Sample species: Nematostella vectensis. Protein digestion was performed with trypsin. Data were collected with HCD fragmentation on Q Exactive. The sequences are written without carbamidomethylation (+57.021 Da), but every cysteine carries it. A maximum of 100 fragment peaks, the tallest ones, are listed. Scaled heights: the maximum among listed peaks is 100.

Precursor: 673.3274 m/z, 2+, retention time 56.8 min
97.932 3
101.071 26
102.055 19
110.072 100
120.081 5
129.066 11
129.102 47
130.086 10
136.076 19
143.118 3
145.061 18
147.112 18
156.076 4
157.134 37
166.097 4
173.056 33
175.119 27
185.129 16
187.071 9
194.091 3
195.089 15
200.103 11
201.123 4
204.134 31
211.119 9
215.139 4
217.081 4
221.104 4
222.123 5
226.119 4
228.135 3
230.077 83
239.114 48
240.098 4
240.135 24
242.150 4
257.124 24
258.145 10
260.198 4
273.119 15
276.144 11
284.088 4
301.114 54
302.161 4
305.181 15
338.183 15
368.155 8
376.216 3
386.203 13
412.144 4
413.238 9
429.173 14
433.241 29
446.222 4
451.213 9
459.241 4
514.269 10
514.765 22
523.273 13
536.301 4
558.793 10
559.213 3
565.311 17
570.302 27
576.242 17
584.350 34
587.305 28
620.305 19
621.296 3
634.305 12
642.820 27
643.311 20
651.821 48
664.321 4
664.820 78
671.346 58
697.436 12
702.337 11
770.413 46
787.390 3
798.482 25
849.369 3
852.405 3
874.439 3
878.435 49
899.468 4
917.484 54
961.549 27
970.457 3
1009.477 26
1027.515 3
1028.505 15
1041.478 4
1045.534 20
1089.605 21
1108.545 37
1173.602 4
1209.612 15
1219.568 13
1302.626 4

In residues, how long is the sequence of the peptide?
13 amino acid residues.

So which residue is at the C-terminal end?
Lysine, K.

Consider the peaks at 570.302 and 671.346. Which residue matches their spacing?
A difference of 101.044 is observed; it matches threonine (T), residue mass 101.048.

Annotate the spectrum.
y1 at 147.112, y2 at 204.134, y3 at 305.181, y4 at 376.216, y5 at 433.241, y6 at 570.302, y7 at 671.346, y8 at 770.413, y9 at 917.484, y9(2+) at 459.241, y10 at 1045.534, y10(2+) at 523.273, y11(2+) at 558.793, y12 at 1173.602, y12(2+) at 587.305, b1 at 173.056, b2 at 230.077, b3 at 301.114, b4 at 429.173, b5 at 576.242, b10 at 1041.478, y1-H2O at 129.102, y1-NH3 at 130.086, y9-H2O at 899.468, y10-NH3 at 1028.505, y10-H2O(2+) at 514.269, y10-NH3(2+) at 514.765, b4-NH3 at 412.144, b5-NH3 at 559.213, a1 at 145.061, a3 at 273.119, p-H2O(2+) at 664.321, p-NH3(2+) at 664.820, GA internal at 129.066, HG internal at 195.089, AQ internal at 200.103, VT internal at 201.123, TH-CO internal at 211.119, TH-H2O internal at 221.104, TH internal at 239.114, GAQ internal at 257.124, VTH internal at 338.183, immonium Q at 101.071, immonium E at 102.055, immonium H at 110.072, immonium F at 120.081

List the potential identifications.
1. [Carbamyl]-EGAQFVTHGATGK (fairly high, 90%)